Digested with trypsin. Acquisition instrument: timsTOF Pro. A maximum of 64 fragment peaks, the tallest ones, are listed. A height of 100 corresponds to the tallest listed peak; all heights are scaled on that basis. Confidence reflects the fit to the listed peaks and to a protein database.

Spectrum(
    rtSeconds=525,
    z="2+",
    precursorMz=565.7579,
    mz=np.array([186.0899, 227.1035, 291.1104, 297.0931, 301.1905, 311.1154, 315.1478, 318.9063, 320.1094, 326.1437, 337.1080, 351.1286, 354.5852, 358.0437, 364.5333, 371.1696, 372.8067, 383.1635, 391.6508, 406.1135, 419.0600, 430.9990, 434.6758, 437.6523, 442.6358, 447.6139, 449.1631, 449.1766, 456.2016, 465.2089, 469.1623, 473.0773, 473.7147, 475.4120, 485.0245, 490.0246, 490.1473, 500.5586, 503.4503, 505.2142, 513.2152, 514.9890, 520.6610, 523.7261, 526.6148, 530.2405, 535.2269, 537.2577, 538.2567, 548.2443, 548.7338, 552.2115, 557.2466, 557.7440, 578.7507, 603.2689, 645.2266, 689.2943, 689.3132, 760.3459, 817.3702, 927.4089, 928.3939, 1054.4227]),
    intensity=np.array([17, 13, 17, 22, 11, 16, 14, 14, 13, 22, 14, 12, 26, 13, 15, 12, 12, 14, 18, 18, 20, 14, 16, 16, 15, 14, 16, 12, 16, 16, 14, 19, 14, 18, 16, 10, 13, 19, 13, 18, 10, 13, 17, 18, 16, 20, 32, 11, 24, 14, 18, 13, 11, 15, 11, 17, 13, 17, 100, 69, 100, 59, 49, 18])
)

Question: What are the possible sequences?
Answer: ANQGASGDEGPK
Estimated probability: 0.99
Also possible: nothing close

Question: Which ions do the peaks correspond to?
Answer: 301.1905 = y3, 689.3132 = y7, 760.3459 = y8, 817.3702 = y9, 530.2405 = y11 2+, 186.0899 = b2, 371.1696 = b4, 927.4089 = y10-H2O, 928.3939 = y10-NH3, 557.2466 = p-NH3 2+, 557.7440 = p-NH3 2+ isotope

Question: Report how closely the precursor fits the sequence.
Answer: The mass error is +1.1 ppm, as the calculated m/z is 565.7573.

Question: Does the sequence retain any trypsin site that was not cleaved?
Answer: Zero missed sites.

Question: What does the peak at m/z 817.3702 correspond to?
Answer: Peak m/z 817.3702 -> y9: the last 9 residues (GASGDEGPK), charge 1+.